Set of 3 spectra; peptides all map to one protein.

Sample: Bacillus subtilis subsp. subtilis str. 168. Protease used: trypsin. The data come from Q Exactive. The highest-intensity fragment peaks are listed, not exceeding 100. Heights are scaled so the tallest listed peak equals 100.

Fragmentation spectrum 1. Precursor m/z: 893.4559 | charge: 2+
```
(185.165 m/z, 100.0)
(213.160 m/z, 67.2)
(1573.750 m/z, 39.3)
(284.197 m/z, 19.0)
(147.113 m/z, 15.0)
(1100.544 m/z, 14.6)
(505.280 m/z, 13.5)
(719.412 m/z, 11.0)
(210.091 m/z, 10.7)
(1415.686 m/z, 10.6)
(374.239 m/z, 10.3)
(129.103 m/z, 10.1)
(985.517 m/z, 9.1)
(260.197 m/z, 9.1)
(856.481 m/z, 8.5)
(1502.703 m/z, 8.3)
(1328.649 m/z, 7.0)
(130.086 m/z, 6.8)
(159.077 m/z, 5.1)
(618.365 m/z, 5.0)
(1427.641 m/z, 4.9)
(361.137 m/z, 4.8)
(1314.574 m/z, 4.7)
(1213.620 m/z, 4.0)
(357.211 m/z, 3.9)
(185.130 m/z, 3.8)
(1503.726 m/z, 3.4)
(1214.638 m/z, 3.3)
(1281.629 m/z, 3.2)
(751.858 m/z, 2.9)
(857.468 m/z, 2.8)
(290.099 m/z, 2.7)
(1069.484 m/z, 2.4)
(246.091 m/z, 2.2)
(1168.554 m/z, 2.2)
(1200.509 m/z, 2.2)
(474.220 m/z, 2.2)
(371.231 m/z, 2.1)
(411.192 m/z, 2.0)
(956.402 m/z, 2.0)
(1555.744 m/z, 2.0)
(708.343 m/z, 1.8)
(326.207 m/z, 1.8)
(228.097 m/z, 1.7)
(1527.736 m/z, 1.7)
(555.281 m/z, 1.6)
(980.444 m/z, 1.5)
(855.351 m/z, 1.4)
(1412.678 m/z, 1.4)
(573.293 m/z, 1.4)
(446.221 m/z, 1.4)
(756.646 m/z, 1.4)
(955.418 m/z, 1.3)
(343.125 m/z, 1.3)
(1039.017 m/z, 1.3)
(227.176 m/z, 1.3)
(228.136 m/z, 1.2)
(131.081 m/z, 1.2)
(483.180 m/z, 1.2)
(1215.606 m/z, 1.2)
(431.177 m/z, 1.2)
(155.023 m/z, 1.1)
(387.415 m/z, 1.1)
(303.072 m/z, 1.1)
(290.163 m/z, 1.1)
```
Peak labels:
* 147.113 = y1 +K
* 260.197 = y2 +L
* 374.239 = y3 +N
* 505.280 = y4 +M
* 618.365 = y5 +I
* 719.412 = y6 +T
* 856.481 = y7 +H
* 985.517 = y8 +E
* 1100.544 = y9 +D
* 1213.620 = y10 +L
* 1328.649 = y11 +D
* 1415.686 = y12 +S
* 708.343 = y12^2
* 1502.703 = y13 +S
* 751.858 = y13^2
* 1573.750 = y14 +A
* 213.160 = b2 +VI
* 284.197 = b3 +A
* 371.231 = b4 +S
* 573.293 = b6 +SD
* 1168.554 = b11
* 1281.629 = b12 +I
* 1412.678 = b13 +M
* 129.103 = y1-H2O
* 130.086 = y1-NH3
* 357.211 = y3-NH3
* 1555.744 = y14-H2O
* 555.281 = b6-H2O
* 185.165 = a2
* 131.081 = internal AS-CO
* 159.077 = internal AS
* 185.130 = internal IA
* 228.136 = internal NL
* 246.091 = internal MN
* 290.099 = internal SSD
* 361.137 = internal ASSD
* 431.177 = internal SDLD
Call: VIASSDLDEHTIMNLK (confidence 99%)

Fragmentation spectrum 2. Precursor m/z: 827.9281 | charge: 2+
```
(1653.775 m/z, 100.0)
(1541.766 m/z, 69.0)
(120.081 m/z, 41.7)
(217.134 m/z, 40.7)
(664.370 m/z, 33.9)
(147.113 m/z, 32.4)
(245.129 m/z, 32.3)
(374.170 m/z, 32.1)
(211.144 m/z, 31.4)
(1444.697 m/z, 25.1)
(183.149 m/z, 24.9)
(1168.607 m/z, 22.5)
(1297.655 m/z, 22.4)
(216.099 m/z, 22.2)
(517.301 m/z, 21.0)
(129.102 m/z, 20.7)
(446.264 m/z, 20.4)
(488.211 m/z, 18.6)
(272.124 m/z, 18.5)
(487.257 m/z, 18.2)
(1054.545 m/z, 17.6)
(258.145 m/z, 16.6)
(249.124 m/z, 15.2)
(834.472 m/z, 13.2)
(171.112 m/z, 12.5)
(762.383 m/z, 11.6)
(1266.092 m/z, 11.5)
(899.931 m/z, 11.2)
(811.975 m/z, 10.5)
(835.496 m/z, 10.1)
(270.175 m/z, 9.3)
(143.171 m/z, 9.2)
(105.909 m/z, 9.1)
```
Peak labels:
* 147.113 = y1 +K
* 446.264 = y4 +GLE
* 517.301 = y5 +A
* 664.370 = y6 +F
* 834.472 = y8 +AV
* 1054.545 = y10 +GY
* 1168.607 = y11 +N
* 1297.655 = y12 +E
* 1444.697 = y13 +F
* 1541.766 = y14 +P
* 211.144 = b2 +LP
* 487.257 = b4 +FE
* 129.102 = y1-H2O
* 258.145 = y2-H2O
* 762.383 = y14-H2O^2
* 183.149 = a2
* 171.112 = internal AV
* 217.134 = internal PF-CO
* 245.129 = internal PF
* 374.170 = internal PFE
* 120.081 = Imm-F
Call: LPFENGYAVFAGLEK (confidence 99%)

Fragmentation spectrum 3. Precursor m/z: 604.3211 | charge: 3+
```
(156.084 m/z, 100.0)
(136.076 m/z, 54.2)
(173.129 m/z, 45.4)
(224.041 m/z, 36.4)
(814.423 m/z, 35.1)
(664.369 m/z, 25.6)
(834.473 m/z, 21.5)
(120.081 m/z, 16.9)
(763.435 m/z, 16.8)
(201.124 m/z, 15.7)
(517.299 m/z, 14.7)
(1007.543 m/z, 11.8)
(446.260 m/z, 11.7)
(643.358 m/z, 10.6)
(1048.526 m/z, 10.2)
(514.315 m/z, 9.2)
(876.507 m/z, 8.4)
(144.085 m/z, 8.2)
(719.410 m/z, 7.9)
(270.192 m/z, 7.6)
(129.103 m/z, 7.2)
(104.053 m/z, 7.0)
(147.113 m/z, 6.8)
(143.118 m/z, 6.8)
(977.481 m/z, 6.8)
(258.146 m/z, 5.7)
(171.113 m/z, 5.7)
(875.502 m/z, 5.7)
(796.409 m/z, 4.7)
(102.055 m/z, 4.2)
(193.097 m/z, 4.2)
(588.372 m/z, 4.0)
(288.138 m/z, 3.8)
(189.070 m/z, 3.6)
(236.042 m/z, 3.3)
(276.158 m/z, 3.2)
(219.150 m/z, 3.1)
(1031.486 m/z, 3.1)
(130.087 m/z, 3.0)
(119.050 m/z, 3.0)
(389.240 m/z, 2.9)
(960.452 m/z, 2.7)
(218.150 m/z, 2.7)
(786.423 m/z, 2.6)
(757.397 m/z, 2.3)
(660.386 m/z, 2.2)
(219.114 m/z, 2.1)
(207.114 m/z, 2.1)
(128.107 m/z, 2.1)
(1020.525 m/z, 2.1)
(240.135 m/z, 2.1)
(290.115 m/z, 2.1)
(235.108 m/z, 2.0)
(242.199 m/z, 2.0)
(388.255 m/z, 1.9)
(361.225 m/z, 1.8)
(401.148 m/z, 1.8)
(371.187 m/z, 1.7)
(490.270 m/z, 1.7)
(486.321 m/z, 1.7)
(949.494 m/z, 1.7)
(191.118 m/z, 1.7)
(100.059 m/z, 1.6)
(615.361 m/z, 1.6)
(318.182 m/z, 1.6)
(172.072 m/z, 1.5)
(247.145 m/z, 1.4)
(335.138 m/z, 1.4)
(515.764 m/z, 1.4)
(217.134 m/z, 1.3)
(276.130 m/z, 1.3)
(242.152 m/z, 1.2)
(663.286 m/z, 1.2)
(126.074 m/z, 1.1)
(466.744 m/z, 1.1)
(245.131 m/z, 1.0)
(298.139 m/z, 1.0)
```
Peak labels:
* 147.113 = y1 +K
* 276.158 = y2 +E
* 389.240 = y3 +L
* 446.260 = y4 +G
* 517.299 = y5 +A
* 664.369 = y6 +F
* 763.435 = y7 +V
* 834.473 = y8 +A
* 270.192 = b2 +RL
* 514.315 = b4 +PF
* 643.358 = b5 +E
* 757.397 = b6 +N
* 814.423 = b7 +G
* 977.481 = b8 +Y
* 1048.526 = b9 +A
* 129.103 = y1-H2O
* 130.087 = y1-NH3
* 258.146 = y2-H2O
* 490.270 = y9-H2O^2
* 796.409 = b7-H2O
* 960.452 = b8-NH3
* 515.764 = b9-H2O^2
* 242.199 = a2
* 486.321 = a4
* 615.361 = a5
* 786.423 = a7
* 949.494 = a8
* 1020.525 = a9
* 143.118 = internal AV-CO
* 171.113 = internal AV
* 172.072 = internal NG
* 191.118 = internal FA-CO
* 207.114 = internal YA-CO
* 217.134 = internal PF-CO
* 219.114 = internal FA
* 219.150 = internal VF-CO
* 235.108 = internal YA
* 242.152 = internal AGL
* 245.131 = internal PF
* 247.145 = internal VF
* 318.182 = internal AVF
* 335.138 = internal NGY
* 102.055 = Imm-E
* 120.081 = Imm-F
* 136.076 = Imm-Y
Call: RLPFENGYAVFAGLEK (confidence 99%)

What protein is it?
Nicotinate phosphoribosyltransferase (pncB, O32090).

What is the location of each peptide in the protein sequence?
RLPFENGYAVFAGLEK (44-59), LPFENGYAVFAGLEK (45-59), VIASSDLDEHTIMNLK (290-305).

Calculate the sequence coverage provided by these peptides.
Sequence coverage is 7% (32 of 490 residues).